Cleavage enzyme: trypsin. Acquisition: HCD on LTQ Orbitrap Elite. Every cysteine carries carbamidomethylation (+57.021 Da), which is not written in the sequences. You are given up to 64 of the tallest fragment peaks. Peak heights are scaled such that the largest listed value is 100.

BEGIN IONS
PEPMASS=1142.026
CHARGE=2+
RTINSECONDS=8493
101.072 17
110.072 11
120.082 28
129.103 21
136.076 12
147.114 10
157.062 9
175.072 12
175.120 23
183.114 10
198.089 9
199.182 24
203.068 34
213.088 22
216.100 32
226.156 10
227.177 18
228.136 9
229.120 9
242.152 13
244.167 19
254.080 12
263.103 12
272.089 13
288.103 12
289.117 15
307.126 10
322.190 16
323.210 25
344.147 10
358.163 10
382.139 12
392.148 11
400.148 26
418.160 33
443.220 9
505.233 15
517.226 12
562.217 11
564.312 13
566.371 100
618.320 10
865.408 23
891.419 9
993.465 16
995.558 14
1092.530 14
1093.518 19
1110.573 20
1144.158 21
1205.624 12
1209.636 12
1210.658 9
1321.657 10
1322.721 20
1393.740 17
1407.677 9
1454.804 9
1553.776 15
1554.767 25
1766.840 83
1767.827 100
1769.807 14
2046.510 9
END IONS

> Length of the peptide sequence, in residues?
20 amino acid residues.

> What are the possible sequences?
#1 DSSQVPDFSDIVQGEDLEFR (confidence 99%)

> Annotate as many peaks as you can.
y15 (1766.84), b2 (203.07), b4 (418.16), immonium F (120.08), b4-H2O (400.15), y13 (1554.77), y1 (175.12), y7 (865.41), immonium Q (101.07), y8 (993.47), y2 (322.19), int(DLEF) (505.23), y9 (1092.53), y4 (564.31), b3-H2O (272.09), b5 (517.23), a2 (175.07), y10 (1205.62), int(PDFSD) (562.22), int(EDL) (358.16), y12 (1407.68)

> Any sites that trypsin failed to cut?
Count: 0.